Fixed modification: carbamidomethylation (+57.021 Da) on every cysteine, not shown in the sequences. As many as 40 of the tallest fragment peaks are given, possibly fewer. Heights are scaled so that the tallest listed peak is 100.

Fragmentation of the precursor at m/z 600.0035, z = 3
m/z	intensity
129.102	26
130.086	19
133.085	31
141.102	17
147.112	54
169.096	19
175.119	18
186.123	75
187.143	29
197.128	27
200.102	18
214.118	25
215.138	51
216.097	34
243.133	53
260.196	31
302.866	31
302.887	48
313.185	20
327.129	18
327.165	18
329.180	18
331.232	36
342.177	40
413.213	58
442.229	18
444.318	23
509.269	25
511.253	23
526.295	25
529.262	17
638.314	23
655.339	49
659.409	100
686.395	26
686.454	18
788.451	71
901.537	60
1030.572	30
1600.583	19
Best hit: NVQALEIELQ(+0.98)SQLALK [very strong]
Elemental formula: C79H136N20O27
Calculated mass: 1796.9884 Da
Precursor error: +0.2 ppm
Bonds covered: 13 of 15
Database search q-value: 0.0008
Protein match: Keratin, type I cytoskeletal 10 (KRT10, P13645)
Species: Homo sapiens
Residues the ladder does not order: N1-V2, S11-Q12
Annotation:
mz,ion
129.10,y1-H2O
130.09,y1-NH3
147.11,y1
186.12,a2
200.10,internal QA
214.12,b2
215.14,internal LE-CO
216.10,internal SQ
243.13,internal LE
260.20,y2
313.19,internal QAL
329.18,internal SQL
331.23,y3
342.18,b3
413.21,b4
442.23,internal QALE
444.32,y4
509.27,b5-NH3
526.30,b5
638.31,b6-NH3
655.34,b6
659.41,y6
788.45,y7
901.54,y8
1030.57,y9

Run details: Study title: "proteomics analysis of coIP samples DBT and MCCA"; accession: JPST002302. The sample originates from Mus musculus. Experimental condition: genotype: wild type; treatment: IgG control pull-down. The sample was digested using trypsin. Spectra were recorded on Q Exactive using HCD fragmentation.